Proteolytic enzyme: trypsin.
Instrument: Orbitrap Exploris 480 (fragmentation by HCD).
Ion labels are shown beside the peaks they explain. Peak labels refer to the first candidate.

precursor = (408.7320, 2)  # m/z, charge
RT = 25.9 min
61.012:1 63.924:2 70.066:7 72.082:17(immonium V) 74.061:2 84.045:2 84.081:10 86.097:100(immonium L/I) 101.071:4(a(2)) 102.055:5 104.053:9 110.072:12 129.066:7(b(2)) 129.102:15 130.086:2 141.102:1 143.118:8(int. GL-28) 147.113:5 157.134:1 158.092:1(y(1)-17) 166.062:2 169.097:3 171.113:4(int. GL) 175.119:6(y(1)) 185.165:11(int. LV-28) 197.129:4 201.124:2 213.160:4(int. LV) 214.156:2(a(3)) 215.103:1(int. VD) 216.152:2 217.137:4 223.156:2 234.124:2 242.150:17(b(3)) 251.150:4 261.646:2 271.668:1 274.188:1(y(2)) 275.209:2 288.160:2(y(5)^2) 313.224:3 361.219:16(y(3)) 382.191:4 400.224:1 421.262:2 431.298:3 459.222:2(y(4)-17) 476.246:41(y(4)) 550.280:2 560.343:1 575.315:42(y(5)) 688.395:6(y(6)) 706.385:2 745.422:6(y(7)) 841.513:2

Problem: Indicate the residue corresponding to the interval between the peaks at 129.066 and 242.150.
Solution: Taking the difference yields 113.084, in agreement with leucine or isoleucine (L/I), residue mass 113.084.

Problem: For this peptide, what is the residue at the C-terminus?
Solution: Arginine, written R.

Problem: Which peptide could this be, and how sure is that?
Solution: AGLVDSVR [99%]

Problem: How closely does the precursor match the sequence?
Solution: Theory gives m/z 408.7323; the error is then -0.8 ppm.

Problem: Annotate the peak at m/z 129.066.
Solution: m/z: 129.066 | Ion: b(2) | Description: the first 2 residues (AG), charge 1+

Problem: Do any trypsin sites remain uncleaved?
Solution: Missed cleavages: none.